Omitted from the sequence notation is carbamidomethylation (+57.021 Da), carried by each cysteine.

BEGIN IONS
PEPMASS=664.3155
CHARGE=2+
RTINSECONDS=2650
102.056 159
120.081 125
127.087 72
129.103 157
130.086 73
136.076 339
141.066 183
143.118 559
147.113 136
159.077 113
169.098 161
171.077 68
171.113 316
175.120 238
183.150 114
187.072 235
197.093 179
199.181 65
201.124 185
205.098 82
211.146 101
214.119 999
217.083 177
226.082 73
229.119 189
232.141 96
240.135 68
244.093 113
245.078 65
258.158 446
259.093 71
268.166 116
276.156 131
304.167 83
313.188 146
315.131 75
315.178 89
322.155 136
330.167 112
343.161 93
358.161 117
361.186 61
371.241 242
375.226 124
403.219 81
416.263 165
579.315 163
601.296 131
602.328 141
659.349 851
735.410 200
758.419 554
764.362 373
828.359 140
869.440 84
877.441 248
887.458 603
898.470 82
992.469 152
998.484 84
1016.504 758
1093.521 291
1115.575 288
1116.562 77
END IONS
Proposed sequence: AVTDLYEVDM[Oxidation]R
Chance of being right: 0.90
Mods: oxidation on M10
Chemical formula: C56H90N14O21S
Bond coverage: 4 of 10
Observed mass: 1326.616 Da
Residues whose order the peaks leave open: A1-V2, T3-L5, Y6-D9
Fragment annotation: 102.056 is E immonium, 136.076 is Y immonium, 143.118 is a_2, 171.113 is b_2, 175.120 is y_1, 258.158 is y_2-CH4SO, 322.155 is y_2, 601.296 is y_5-CH4SO, 764.362 is y_6-CH4SO, 828.359 is y_6, 877.441 is y_7-CH4SO, 992.469 is y_8-CH4SO, 1093.521 is y_9-CH4SO

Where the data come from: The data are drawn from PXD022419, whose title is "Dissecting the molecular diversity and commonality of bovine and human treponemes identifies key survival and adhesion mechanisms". The digestion used trypsin. Acquired on Q Exactive.